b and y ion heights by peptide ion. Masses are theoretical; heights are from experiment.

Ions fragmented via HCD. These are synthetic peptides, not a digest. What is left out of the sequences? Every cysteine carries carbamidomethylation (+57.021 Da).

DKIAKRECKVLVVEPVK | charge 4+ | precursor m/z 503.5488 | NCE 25
(147.11 : 29) <y_1>; (244.13 : 14) <b_2>
(286.18 : 4) <y_5++>; (335.71 : 4) <y_6++>
(343.23 : 36) <y_3>; (357.21 : 7) <b_3>
(377.21 : 7) <b_9+++>; (392.25 : 4) <y_7++>
(410.23 : 32) <b_10+++>; (441.79 : 7) <y_8++>
(447.93 : 54) <b_11+++>; (472.28 : 25) <y_4>
(480.95 : 68) <b_12+++>; (513.97 : 25) <b_13+++>
(552.33 : 29) <y_14+++>; (556.99 : 25) <b_14+++>
(565.31 : 25) <b_9++>; (571.34 : 57) <y_5>
(589.34 : 32) <b_15+++>; (590.02 : 100) <y_15+++>
(614.85 : 18) <b_10++>; (622.36 : 14) <b_16+++>
(670.41 : 36) <y_6>; (671.39 : 21) <b_11++>
(720.92 : 14) <b_12++>; (783.50 : 21) <y_7>
(834.98 : 11) <b_14++>

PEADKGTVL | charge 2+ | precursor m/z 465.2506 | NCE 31
(132.10 : 100) <y_1>; (227.10 : 99) <b_2>
(231.17 : 26) <y_2>; (298.14 : 22) <b_3>
(350.17 : 23) <b_7++>; (399.70 : 17) <b_8++>
(413.17 : 36) <b_4>; (517.33 : 19) <y_5>
(541.26 : 22) <b_5>; (598.28 : 17) <b_6>
(632.36 : 16) <y_6>; (699.33 : 28) <b_7>
(703.40 : 74) <y_7>; (798.40 : 36) <b_8>
(832.44 : 65) <y_8>

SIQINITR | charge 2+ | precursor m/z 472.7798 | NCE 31
(175.12 : 11) <y_1>; (201.12 : 21) <b_2>
(276.17 : 16) <y_2>; (329.18 : 13) <b_3>
(389.25 : 8) <y_3>; (442.27 : 1) <b_4>
(503.29 : 41) <y_4>; (616.38 : 53) <y_5>
(744.44 : 100) <y_6>

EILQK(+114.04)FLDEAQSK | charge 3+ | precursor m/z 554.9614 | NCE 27
(147.11 : 3) <y_1>; (234.14 : 11) <y_2>
(243.13 : 14) <b_2>; (339.16 : 3) <y_6++>
(356.22 : 3) <b_3>; (395.70 : 5) <y_7++>
(433.24 : 21) <y_4>; (469.23 : 3) <y_8++>
(562.28 : 29) <y_5>; (590.30 : 21) <y_9++>
(654.33 : 8) <y_10++>; (677.31 : 100) <y_6>
(710.88 : 20) <y_11++>; (726.41 : 2) <b_5>
(790.39 : 39) <y_7>; (873.48 : 2) <b_6>
(937.46 : 13) <y_8>; (1179.60 : 3) <y_9>

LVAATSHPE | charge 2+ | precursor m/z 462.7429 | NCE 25
(148.06 : 3) <y_1>; (213.16 : 43) <b_2>
(245.11 : 3) <y_2>; (284.20 : 8) <b_3>
(355.23 : 2) <b_4>; (382.17 : 2) <y_3>
(406.20 : 2) <y_8++>; (469.20 : 4) <y_4>
(570.25 : 8) <y_5>; (641.29 : 14) <y_6>
(712.33 : 100) <y_7>; (811.39 : 6) <y_8>

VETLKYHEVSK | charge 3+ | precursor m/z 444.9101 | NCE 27
(147.11 : 5) <y_1>; (229.12 : 27) <b_2>
(234.14 : 11) <y_2>; (300.16 : 1) <y_5++>
(330.17 : 2) <b_3>; (333.21 : 5) <y_3>
(381.69 : 1) <y_6++>; (436.24 : 2) <b_7++>
(445.74 : 19) <y_7++>; (462.26 : 6) <y_4>
(500.76 : 3) <b_8++>; (502.28 : 14) <y_8++>
(550.29 : 1) <b_9++>; (552.81 : 100) <y_9++>
(593.81 : 2) <b_10++>; (599.31 : 20) <y_5>
(617.33 : 63) <y_10++>; (762.38 : 17) <y_6>
(871.47 : 3) <b_7>; (890.47 : 12) <y_7>
(1000.51 : 2) <b_8>; (1003.56 : 2) <y_8>

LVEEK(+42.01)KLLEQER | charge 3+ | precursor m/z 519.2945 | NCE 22
(213.16 : 14) <b_2>; (342.20 : 1) <b_3>
(432.22 : 1) <y_3>; (441.77 : 1) <b_7++>
(498.31 : 1) <b_8++>; (543.32 : 4) <y_8++>
(561.26 : 4) <y_4>; (607.84 : 7) <y_9++>
(672.36 : 100) <y_10++>; (674.35 : 2) <y_5>
(721.90 : 14) <y_11++>